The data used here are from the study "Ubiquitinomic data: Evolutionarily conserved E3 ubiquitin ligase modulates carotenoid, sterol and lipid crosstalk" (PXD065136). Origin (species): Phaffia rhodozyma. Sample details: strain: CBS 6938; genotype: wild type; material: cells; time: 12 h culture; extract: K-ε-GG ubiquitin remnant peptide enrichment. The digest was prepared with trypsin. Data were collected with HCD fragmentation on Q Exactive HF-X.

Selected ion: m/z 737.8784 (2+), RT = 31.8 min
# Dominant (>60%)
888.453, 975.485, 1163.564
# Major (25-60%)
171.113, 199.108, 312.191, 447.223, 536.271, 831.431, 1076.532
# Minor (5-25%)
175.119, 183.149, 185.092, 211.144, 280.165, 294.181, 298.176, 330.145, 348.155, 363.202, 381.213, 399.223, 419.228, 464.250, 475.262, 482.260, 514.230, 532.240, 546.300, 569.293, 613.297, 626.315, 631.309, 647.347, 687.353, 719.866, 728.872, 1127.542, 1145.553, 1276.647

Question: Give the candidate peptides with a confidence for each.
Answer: TPISTSGPSTASNVR
Confidence: 99%

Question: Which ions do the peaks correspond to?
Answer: a2 = 171.113; y1 = 175.119; internal PI-CO = 183.149; internal PS = 185.092; b2 = 199.108; internal PI = 211.144; internal PIS-H2O = 280.165; b3-H2O = 294.181; internal PIS = 298.176; b3 = 312.191; b4-H2O = 381.213; b4 = 399.223; y4 = 475.262; b5-H2O = 482.260; y5 = 546.300; b6-H2O = 569.293; b7-H2O = 626.315; y6 = 647.347; y14²⁺ = 687.353; prec-H2O²⁺ = 728.872; y8 = 831.431; y9 = 888.453; y10 = 975.485; y11 = 1076.532; y12-H2O = 1145.553; y12 = 1163.564; y13 = 1276.647